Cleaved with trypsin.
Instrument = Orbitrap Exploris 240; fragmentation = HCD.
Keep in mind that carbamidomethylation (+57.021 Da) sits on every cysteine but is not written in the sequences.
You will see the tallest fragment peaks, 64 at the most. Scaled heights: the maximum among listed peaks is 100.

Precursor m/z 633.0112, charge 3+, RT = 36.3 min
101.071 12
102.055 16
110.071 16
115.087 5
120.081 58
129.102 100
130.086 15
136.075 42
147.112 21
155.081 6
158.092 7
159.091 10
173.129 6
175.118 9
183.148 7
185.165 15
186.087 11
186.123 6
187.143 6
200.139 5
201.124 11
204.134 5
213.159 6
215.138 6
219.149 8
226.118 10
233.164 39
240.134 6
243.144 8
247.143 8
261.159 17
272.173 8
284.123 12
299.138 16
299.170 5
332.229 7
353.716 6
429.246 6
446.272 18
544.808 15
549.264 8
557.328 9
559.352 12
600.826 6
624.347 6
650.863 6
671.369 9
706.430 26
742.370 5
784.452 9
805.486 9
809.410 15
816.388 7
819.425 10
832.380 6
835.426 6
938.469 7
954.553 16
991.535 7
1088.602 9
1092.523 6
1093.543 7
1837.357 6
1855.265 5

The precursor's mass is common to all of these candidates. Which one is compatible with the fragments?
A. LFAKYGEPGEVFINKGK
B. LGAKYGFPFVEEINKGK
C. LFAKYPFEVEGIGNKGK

Answer: A
The b and y ion matches total 13 for A, 5 for B and 5 for C.

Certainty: 99%
Fragment annotation: y1 at 147.112, y2 at 204.134, y3 at 332.229, y4 at 446.272, y5 at 559.352, y6 at 706.430, y6^2 at 353.716, y7 at 805.486, y10 at 1088.602, y10^2 at 544.808, b2 at 261.159, b7 at 809.410, b10 at 1092.523, y1-H2O at 129.102, y1-NH3 at 130.086, y2-H2O at 186.123, y4-NH3 at 429.246, y11-NH3^2 at 600.826, b2-H2O at 243.144, a2 at 233.164, int. PG at 155.081, int. AK at 200.139, int. VF-CO at 219.149, int. VF at 247.143, int. GEP at 284.123, Imm-E at 102.055, Imm-F at 120.081, Imm-Y at 136.075